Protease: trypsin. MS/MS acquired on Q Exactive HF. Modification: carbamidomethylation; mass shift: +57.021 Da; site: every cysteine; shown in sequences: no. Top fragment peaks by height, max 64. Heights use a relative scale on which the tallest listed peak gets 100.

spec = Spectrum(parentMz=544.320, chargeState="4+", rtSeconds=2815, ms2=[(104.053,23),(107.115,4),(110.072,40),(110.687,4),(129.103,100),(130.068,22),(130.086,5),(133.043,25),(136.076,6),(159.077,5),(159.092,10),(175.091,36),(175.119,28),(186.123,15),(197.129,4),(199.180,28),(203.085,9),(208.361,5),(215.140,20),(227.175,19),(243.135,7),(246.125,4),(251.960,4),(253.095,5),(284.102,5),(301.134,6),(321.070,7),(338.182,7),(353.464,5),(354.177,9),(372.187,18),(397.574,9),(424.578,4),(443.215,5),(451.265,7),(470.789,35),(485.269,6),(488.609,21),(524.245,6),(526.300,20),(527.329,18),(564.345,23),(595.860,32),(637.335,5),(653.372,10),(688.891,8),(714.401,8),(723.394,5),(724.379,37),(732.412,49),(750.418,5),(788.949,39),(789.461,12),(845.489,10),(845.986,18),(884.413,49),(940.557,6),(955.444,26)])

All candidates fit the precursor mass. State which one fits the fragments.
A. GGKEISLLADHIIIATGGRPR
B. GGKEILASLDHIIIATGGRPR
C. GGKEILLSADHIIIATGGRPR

Candidate C, GGKEILLSADHIIIATGGRPR.

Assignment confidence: high
Ions assigned: 110.072 = imm(H), 175.119 = y1+, 243.135 = b5++, 354.177 = b4-H2O+, 372.187 = b4+, 397.574 = y11+++, 470.789 = y9++, 485.269 = b5+, 488.609 = y14+++, 526.300 = y15+++, 527.329 = y10++, 595.860 = y11++, 653.372 = y12++, 688.891 = y13++, 714.401 = y7+, 723.394 = y14-H2O++, 732.412 = y14++, 788.949 = y15++, 845.489 = b17++, 845.986 = b17++ M+1, 940.557 = y9+